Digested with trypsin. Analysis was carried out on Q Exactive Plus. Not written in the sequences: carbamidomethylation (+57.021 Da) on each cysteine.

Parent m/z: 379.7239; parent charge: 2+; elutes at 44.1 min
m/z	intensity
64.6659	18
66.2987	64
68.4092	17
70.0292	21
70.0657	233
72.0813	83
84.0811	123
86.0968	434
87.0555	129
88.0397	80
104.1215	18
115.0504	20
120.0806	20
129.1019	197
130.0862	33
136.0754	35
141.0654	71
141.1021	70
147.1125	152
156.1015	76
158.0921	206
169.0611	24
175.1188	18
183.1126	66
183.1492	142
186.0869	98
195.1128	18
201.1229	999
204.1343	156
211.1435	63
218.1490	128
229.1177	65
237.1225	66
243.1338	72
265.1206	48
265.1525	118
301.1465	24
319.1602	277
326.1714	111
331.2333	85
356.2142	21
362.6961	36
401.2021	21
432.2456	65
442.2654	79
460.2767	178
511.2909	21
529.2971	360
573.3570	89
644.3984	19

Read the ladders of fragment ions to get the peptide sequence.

Taking the precursor at m/z 379.7239 with its charge of 2+, we get a neutral mass of 757.433 Da.

y ladder from the C-terminus, baseline water + proton = 19.018:
y1 147.1125: +128.0947 = K
y2 218.1490: +71.0365 = A
y3 331.2333: +113.0843 = L/I
y4 460.2767: +129.0434 = E
y5 573.3570: +113.0803 = L/I
y6 644.3984: +71.0414 = A
The gap from the last y ion to the whole peptide (MH+) is 114.04, which corresponds to N

The sequence assigned to this spectrum is NAIELAK, and its computed mass is 757.433 Da. Caveat: nothing in these steps tells L from I.

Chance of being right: 99%
Peaks accounted for: 84.0811 is imm. K-NH3 | 86.0968 is imm. L/I | 87.0555 is a1 | 129.1019 is y1-H2O | 130.0862 is y1-NH3 | 147.1125 is y1 | 158.0921 is a2 | 169.0611 is b2-NH3 | 186.0869 is b2 | 201.1229 is y2-NH3 | 218.1490 is y2 | 243.1338 is internal IE | 331.2333 is y3 | 356.2142 is internal IEL | 442.2654 is y4-H2O | 460.2767 is y4 | 573.3570 is y5 | 644.3984 is y6
Looks chimeric with: DIPIDGK, 2+, precursor 379.21. Ions: 204.1343 is y2 | 229.1177 is b2 | 319.1602 is y3 | 326.1714 is b3 | 432.2456 is y4 | 529.2971 is y5